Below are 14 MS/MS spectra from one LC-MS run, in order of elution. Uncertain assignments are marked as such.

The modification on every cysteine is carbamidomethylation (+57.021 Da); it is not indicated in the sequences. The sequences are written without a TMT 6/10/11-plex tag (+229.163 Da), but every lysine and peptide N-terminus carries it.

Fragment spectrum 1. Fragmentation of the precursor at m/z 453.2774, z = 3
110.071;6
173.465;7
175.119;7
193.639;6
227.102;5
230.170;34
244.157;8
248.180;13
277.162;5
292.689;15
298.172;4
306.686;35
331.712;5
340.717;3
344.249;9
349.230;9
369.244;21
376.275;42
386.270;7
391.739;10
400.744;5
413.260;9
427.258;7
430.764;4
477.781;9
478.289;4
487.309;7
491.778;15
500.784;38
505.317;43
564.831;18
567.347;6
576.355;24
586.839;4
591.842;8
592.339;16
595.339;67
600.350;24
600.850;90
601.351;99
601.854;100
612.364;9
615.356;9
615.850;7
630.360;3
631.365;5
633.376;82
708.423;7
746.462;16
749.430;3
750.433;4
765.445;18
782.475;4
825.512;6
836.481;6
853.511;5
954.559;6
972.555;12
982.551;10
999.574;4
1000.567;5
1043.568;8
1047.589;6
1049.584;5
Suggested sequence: RPEIGAEK
Confidence: 0.99
Theoretical neutral mass: 1356.8131 Da | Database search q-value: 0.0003 | Neutral mass: 1356.810 Da
Ions assigned: 193.639 -> b1²⁺ | 227.102 -> int. PE | 230.170 -> intact tag | 244.157 -> y2-H2O²⁺ | 298.172 -> b3-NH3²⁺ | 306.686 -> b3²⁺ | 376.275 -> y1 | 386.270 -> b1 | 391.739 -> b5²⁺ | 427.258 -> b6²⁺ | 487.309 -> y2-H2O | 491.778 -> b7²⁺ | 505.317 -> y2 | 576.355 -> y3 | 595.339 -> b3-NH3 | 612.364 -> b3 | 633.376 -> y4 | 708.423 -> b4-NH3 | 746.462 -> y5 | 765.445 -> b5-NH3 | 782.475 -> b5 | 825.512 -> a6 | 836.481 -> b6-NH3 | 853.511 -> b6 | 954.559 -> a7 | 972.555 -> y7 | 982.551 -> b7

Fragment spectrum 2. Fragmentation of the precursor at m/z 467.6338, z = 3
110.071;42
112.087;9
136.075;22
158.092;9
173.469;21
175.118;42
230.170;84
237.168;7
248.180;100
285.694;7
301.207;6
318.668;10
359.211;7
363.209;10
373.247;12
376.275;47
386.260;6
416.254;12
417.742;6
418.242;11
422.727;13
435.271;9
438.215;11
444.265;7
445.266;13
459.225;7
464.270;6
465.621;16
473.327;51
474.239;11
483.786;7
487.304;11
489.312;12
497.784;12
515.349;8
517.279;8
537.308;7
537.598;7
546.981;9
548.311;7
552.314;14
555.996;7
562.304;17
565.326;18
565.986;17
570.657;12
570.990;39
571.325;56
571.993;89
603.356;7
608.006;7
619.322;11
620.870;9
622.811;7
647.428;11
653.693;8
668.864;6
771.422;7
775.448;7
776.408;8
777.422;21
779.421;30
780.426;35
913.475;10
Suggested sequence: unassigned
Neutral mass: 1399.880 Da

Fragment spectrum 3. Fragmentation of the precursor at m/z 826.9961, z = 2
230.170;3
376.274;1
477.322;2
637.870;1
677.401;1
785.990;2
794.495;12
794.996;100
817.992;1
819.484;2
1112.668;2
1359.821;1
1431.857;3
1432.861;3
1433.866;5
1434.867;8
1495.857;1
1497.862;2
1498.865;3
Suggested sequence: M(ox)KEIAETK
Confidence: 0.90
Theoretical neutral mass: 1651.9787 Da | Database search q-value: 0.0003 | Neutral mass: 1651.978 Da
Ions assigned: 230.170 -> intact tag | 376.274 -> y1 | 477.322 -> y2 | 677.401 -> y4 | 794.996 -> precursor-CH4SO²⁺ | 817.992 -> precursor-H2O²⁺ | 1112.668 -> b6-CH4SO

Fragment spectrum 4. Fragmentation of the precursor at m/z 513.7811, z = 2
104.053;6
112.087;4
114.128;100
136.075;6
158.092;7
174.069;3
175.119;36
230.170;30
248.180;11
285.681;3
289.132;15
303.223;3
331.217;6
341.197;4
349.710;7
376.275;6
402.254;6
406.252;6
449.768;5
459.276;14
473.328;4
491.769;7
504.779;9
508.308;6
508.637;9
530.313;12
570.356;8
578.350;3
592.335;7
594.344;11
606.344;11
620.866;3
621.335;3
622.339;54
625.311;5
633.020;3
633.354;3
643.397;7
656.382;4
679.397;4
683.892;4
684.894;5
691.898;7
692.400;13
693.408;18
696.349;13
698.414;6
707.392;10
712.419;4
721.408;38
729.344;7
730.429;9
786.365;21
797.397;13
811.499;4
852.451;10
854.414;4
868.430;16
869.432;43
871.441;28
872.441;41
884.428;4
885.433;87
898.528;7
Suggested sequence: TAGYVMR
Confidence: 0.99
Theoretical neutral mass: 1025.5531 Da | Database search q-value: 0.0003 | Neutral mass: 1025.548 Da
Ions assigned: 104.053 -> imm. M | 112.087 -> imm. R-NH3 | 136.075 -> imm. Y | 158.092 -> y1-NH3 | 175.119 -> y1 | 230.170 -> intact tag | 289.132 -> y2-NH3 | 303.223 -> a1 | 331.217 -> b1 | 402.254 -> b2 | 459.276 -> b3 | 504.779 -> precursor-H2O²⁺ | 594.344 -> a4 | 622.339 -> b4 | 625.311 -> y5 | 693.408 -> a5 | 696.349 -> y6 | 721.408 -> b5 | 852.451 -> b6

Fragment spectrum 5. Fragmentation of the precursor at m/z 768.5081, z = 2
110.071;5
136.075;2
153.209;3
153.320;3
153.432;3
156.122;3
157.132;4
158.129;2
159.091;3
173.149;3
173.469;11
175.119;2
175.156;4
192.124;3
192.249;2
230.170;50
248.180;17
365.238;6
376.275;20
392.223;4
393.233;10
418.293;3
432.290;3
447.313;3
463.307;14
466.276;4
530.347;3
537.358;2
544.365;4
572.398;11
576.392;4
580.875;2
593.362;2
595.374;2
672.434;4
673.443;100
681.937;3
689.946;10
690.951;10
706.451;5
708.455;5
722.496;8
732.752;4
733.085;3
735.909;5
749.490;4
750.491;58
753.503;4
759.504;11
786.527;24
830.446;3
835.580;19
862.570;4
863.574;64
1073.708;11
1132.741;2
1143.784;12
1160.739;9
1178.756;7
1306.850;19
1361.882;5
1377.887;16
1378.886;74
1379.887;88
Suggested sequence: YKIPLSK
Confidence: 0.99
Theoretical neutral mass: 1535.0055 Da | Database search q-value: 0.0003 | Neutral mass: 1535.002 Da
Ions assigned: 136.075 -> imm. Y | 230.170 -> intact tag | 365.238 -> a1 | 376.275 -> y1 | 393.233 -> b1 | 463.307 -> y2 | 537.358 -> b5²⁺ | 572.398 -> y6²⁺ | 576.392 -> y3 | 580.875 -> b6²⁺ | 673.443 -> y4 | 722.496 -> a2 | 750.491 -> b2 | 759.504 -> precursor-H2O²⁺ | 786.527 -> y5 | 835.580 -> a3 | 863.574 -> b3 | 1073.708 -> b5 | 1132.741 -> a6 | 1143.784 -> y6 | 1160.739 -> b6

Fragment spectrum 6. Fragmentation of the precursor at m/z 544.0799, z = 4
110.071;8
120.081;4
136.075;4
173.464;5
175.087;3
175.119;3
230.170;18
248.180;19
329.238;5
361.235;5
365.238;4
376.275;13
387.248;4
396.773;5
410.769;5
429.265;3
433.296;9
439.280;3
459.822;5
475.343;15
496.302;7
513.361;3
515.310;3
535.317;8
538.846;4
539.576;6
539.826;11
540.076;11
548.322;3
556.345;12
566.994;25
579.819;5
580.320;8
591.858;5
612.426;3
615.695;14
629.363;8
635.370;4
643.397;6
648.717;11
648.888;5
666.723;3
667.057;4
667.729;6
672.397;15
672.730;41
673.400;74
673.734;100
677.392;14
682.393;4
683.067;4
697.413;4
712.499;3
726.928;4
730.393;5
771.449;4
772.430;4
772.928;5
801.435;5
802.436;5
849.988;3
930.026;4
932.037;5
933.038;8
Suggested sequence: unknown
Neutral mass: 2172.290 Da

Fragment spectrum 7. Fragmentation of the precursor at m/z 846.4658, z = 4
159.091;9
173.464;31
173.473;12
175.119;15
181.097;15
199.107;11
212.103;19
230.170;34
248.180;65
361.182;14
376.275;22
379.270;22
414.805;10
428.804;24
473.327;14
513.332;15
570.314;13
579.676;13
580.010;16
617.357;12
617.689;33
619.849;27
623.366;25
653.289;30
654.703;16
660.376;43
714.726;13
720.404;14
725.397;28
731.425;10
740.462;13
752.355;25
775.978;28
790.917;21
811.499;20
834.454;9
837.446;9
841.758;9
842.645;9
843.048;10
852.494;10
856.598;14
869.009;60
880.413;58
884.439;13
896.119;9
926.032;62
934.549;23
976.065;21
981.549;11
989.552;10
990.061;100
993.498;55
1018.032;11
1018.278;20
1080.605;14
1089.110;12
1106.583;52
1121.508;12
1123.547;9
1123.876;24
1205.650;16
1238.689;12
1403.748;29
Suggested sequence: unassigned
Neutral mass: 3381.834 Da

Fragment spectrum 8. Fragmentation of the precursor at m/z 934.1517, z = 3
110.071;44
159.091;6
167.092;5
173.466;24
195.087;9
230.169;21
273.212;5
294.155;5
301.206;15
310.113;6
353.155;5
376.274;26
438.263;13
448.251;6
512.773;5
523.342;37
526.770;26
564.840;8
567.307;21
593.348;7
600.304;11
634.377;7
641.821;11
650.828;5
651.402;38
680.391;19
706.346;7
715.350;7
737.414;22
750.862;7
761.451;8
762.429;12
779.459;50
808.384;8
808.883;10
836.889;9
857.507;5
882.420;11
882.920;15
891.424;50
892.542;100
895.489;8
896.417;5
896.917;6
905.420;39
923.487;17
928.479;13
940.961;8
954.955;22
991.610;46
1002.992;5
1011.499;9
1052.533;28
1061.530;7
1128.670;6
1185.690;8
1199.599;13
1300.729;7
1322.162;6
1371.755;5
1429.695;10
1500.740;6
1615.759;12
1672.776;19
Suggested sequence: AHELGWEFTEADGHVLQQFK
Confidence: 0.99
Theoretical neutral mass: 2799.4386 Da | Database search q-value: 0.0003 | Neutral mass: 2799.433 Da
Ions assigned: 110.071 -> imm. H | 159.091 -> imm. W | 167.092 -> int. GH-CO | 195.087 -> int. GH | 230.169 -> intact tag | 273.212 -> a1 | 294.155 -> int. GHV | 301.206 -> b1 | 310.113 -> int. DGH | 376.274 -> y1 | 438.263 -> b2 | 523.342 -> y2 | 526.770 -> b7²⁺ | 564.840 -> y7²⁺ | 567.307 -> b3 | 593.348 -> y8²⁺ | 600.304 -> b8²⁺ | 634.377 -> y3-NH3 | 641.821 -> b9-H2O²⁺ | 650.828 -> b9²⁺ | 651.402 -> y3 | 680.391 -> b4 | 706.346 -> b10-H2O²⁺ | 715.350 -> b10²⁺ | 737.414 -> b5 | 750.862 -> b11²⁺ | 761.451 -> y4-H2O | 762.429 -> y4-NH3 | 779.459 -> y4 | 808.384 -> b12²⁺ | 808.883 -> b12²⁺ isotope | 836.889 -> b13²⁺ | 892.542 -> y5 | 896.417 -> b14-H2O²⁺ | 896.917 -> b14-H2O²⁺ isotope | 905.420 -> b14²⁺ | 923.487 -> b6 | 928.479 -> precursor-NH3³⁺ | 954.955 -> b15²⁺ | 991.610 -> y6 | 1011.499 -> b16²⁺ | 1052.533 -> b7 | 1128.670 -> y7 | 1185.690 -> y8 | 1199.599 -> b8 | 1300.729 -> y9 | 1371.755 -> y10 | 1429.695 -> b10 | 1500.740 -> b11 | 1615.759 -> b12 | 1672.776 -> b13

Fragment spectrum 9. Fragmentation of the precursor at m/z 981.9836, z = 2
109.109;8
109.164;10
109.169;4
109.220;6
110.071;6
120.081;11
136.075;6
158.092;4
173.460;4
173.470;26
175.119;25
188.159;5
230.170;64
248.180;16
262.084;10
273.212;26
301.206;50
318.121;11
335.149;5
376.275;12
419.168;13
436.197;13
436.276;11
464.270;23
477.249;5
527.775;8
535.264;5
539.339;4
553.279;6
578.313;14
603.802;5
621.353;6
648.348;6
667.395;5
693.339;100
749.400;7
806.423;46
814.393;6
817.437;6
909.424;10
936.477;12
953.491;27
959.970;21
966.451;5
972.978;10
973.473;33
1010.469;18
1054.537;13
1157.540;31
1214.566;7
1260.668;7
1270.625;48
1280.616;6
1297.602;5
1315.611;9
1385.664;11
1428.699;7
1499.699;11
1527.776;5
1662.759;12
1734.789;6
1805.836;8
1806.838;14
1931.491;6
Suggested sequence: AYNDIFTCTLVTCR
Confidence: 0.99
Theoretical neutral mass: 1961.9542 Da | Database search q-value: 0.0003 | Neutral mass: 1961.953 Da
Ions assigned: 120.081 -> imm. F | 136.075 -> imm. Y | 158.092 -> y1-NH3 | 175.119 -> y1 | 230.170 -> intact tag | 262.084 -> int. TC | 273.212 -> a1 | 301.206 -> b1 | 318.121 -> y2-NH3 | 335.149 -> y2 | 419.168 -> y3-NH3 | 436.197 -> y3 | 436.276 -> a2 | 464.270 -> b2 | 535.264 -> y4 | 578.313 -> b3 | 648.348 -> y5 | 693.339 -> b4 | 749.400 -> y6 | 806.423 -> b5 | 909.424 -> y7 | 953.491 -> b6 | 972.978 -> precursor-H2O²⁺ | 973.473 -> precursor-NH3²⁺ | 1010.469 -> y8 | 1054.537 -> b7 | 1157.540 -> y9 | 1214.566 -> b8 | 1270.625 -> y10 | 1297.602 -> b9-H2O | 1315.611 -> b9 | 1385.664 -> y11 | 1428.699 -> b10 | 1499.699 -> y12 | 1527.776 -> b11 | 1662.759 -> y13

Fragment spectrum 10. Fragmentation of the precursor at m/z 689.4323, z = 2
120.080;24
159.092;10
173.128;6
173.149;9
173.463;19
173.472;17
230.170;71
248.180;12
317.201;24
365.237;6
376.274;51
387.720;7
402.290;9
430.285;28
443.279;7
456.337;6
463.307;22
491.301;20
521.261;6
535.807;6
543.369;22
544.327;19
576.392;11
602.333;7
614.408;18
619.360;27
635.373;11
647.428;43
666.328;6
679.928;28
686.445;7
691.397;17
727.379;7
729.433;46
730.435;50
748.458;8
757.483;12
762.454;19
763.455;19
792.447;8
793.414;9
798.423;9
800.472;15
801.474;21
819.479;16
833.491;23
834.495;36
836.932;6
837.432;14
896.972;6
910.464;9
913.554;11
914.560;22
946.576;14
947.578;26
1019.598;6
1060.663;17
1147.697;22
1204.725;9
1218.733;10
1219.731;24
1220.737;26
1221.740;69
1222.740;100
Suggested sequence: LISSLQMK
Confidence: 0.55
Other candidates: SIIPTM(ox)LK selected as M+1 - 0.05; other - 0.40
Neutral mass: 1376.850 Da
Ions assigned (first sequence): 230.170 -> intact tag | 376.274 -> y1 | 456.337 -> b2 | 543.369 -> b3 | 635.373 -> y3 | 748.458 -> y4

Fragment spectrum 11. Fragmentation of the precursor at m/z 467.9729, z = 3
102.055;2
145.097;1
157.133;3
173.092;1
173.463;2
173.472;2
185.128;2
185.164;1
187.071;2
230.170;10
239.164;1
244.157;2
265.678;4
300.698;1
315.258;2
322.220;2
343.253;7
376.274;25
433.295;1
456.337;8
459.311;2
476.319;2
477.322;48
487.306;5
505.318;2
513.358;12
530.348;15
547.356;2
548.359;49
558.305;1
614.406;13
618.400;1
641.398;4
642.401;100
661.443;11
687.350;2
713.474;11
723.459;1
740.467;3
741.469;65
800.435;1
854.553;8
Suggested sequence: LLGEVLATK
Confidence: 0.99
Theoretical neutral mass: 1400.9008 Da | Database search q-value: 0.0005 | Neutral mass: 1400.897 Da
Ions assigned: 102.055 -> imm. E | 145.097 -> int. AT-CO | 157.133 -> int. LA-CO | 173.092 -> int. AT | 185.128 -> int. LA | 187.071 -> int. GE | 230.170 -> intact tag | 239.164 -> y2²⁺ | 265.678 -> y3-H2O²⁺ | 315.258 -> a1 | 322.220 -> y4-H2O²⁺ | 343.253 -> b1 | 376.274 -> y1 | 456.337 -> b2 | 459.311 -> y2-H2O | 477.322 -> y2 | 513.358 -> b3 | 530.348 -> y3-H2O | 548.359 -> y3 | 614.406 -> a4 | 642.401 -> b4 | 661.443 -> y4 | 713.474 -> a5 | 723.459 -> b5-H2O | 741.469 -> b5 | 854.553 -> b6

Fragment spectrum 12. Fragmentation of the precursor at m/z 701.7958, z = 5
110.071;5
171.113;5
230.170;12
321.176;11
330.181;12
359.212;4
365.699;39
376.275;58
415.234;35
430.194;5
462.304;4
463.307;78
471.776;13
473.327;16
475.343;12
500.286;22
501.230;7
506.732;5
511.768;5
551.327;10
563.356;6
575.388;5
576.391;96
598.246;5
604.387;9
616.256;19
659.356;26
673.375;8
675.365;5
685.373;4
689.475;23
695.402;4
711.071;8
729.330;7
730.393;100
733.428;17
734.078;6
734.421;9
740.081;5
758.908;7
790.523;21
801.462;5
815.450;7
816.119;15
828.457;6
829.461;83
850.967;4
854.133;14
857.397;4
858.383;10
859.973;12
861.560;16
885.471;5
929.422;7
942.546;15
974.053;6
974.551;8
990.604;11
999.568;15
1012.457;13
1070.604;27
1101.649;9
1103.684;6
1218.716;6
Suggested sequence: EMGLPAGHPLKEGELISLDNLVEEVK
Confidence: 0.99
Theoretical neutral mass: 3503.9518 Da | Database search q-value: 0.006 | Neutral mass: 3503.943 Da
Ions assigned: 110.071 -> imm. H | 230.170 -> intact tag | 359.212 -> b1 | 376.275 -> y1 | 475.343 -> y2 | 511.768 -> b8²⁺ | 604.387 -> y3 | 673.375 -> b15³⁺ | 711.071 -> b16³⁺ | 733.428 -> y4 | 740.081 -> b17³⁺ | 816.119 -> b19³⁺ | 854.133 -> b20³⁺ | 885.471 -> b7

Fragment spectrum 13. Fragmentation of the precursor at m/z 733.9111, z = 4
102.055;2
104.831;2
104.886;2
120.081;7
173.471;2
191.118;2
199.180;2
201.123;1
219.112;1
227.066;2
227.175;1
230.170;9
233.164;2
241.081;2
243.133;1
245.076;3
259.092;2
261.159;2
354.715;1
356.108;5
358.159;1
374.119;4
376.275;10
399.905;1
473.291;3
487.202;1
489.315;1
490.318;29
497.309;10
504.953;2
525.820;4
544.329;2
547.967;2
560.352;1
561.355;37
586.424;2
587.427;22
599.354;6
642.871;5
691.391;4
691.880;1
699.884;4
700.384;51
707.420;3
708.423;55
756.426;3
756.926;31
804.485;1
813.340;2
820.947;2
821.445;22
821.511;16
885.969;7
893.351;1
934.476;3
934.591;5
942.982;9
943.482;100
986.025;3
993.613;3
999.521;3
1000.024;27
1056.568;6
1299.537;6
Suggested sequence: KPPPDGFSDIEEDLLIFANK
Confidence: 0.99
Theoretical neutral mass: 2931.6202 Da | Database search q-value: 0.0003 | Neutral mass: 2931.615 Da
Ions assigned: 102.055 -> imm. E | 120.081 -> imm. F | 191.118 -> int. FA-CO | 199.180 -> int. LL-CO | 219.112 -> int. FA | 227.066 -> int. ED-H2O | 227.175 -> int. LL | 230.170 -> intact tag | 233.164 -> int. IF-CO | 241.081 -> int. EE-H2O | 243.133 -> int. IE | 245.076 -> int. ED | 259.092 -> int. EE | 261.159 -> int. IF | 354.715 -> y4²⁺ | 356.108 -> int. EED-H2O | 358.159 -> int. DIE | 374.119 -> int. EED | 376.275 -> y1 | 473.291 -> y2-NH3 | 487.202 -> int. DIEE | 490.318 -> y2 | 497.309 -> b5²⁺ | 525.820 -> b6²⁺ | 544.329 -> y3-NH3 | 561.355 -> y3 | 587.427 -> b1 | 599.354 -> b7²⁺ | 642.871 -> b8²⁺ | 691.391 -> y4-NH3 | 700.384 -> b9²⁺ | 708.423 -> y4 | 756.926 -> b10²⁺ | 804.485 -> y5-NH3 | 821.445 -> b11²⁺ | 821.511 -> y5 | 885.969 -> b12²⁺ | 934.476 -> b13-H2O²⁺ | 934.591 -> y6 | 943.482 -> b13²⁺ | 993.613 -> b5 | 1000.024 -> b14²⁺ | 1056.568 -> b15²⁺

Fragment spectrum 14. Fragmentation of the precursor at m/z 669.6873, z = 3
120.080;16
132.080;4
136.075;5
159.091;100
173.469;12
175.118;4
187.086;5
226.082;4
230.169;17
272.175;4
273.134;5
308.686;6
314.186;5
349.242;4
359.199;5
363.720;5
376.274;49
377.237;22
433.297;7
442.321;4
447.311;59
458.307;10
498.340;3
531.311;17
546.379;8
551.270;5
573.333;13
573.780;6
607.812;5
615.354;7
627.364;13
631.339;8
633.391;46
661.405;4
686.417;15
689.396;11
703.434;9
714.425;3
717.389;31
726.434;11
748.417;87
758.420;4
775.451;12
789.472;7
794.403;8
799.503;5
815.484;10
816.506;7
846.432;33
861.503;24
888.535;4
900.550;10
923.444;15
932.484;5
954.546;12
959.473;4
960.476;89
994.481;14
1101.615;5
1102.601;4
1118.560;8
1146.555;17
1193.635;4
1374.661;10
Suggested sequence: FPGWENWIDWAK
Confidence: 0.99
Theoretical neutral mass: 2006.0456 Da | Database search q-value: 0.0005 | Neutral mass: 2006.040 Da
Ions assigned: 120.080 -> imm. F | 159.091 -> imm. W | 230.169 -> intact tag | 308.686 -> y3-NH3²⁺ | 349.242 -> a1 | 376.274 -> y1 | 377.237 -> b1 | 447.311 -> y2 | 531.311 -> b3 | 633.391 -> y3 | 689.396 -> a4 | 717.389 -> b4 | 748.417 -> y4 | 846.432 -> b5 | 861.503 -> y5 | 932.484 -> a6 | 960.476 -> b6 | 1118.560 -> a7 | 1146.555 -> b7 | 1374.661 -> b9

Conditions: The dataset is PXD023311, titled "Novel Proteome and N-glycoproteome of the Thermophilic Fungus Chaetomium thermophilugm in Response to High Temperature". Source species: Thermochaetoides thermophila. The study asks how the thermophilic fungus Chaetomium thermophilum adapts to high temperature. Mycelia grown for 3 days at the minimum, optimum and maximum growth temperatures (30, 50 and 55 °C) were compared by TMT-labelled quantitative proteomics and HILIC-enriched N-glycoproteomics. Recorded for this sample: strain: CGMCC 3.17990; material: mycelium; medium: CCM medium; time: 3 days growth; temperature: 30, 50 and 55 °C mixed in one TMT set; fraction: 18. Proteolytic enzyme: trypsin. Fragmentation by HCD; spectra measured on Q Exactive Plus.